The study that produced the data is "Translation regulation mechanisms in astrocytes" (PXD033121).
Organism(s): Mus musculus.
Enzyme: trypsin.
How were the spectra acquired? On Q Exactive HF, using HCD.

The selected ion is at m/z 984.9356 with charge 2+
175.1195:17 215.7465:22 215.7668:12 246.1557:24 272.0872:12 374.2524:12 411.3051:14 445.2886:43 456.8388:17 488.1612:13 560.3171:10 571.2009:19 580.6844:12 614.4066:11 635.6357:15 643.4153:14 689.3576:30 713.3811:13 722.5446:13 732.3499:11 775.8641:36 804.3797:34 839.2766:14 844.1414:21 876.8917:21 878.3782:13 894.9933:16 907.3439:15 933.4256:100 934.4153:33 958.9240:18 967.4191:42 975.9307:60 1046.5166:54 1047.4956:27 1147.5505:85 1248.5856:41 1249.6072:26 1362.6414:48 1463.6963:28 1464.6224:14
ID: ESSDSTNTTIEDEDAKAR (secure)
Modified residues: none
Chemical formula: C76H125N23O38
Monoisotopic mass: 1967.8556 Da
Mass error: +0.5 ppm
Cleavages seen: 15 of 17
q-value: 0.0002
Source protein: Calcium/calmodulin-dependent protein kinase type II subunit beta (Camk2b, P28652)
Location: 393-410
Species: Mus musculus
Observed mass: 1967.857 Da
Interpreted peaks:
ion	m/z
y1	175.12
y2	246.16
y3	374.25
y4	445.29
b5-H2O	488.16
y5	560.32
y6	689.36
y13^2	732.35
y14^2	775.86
y7	804.38
y16^2	876.89
y8	933.43
p-H2O^2	975.93
y9	1046.52
y10	1147.55
y11	1248.59
y12	1362.64
y13	1463.70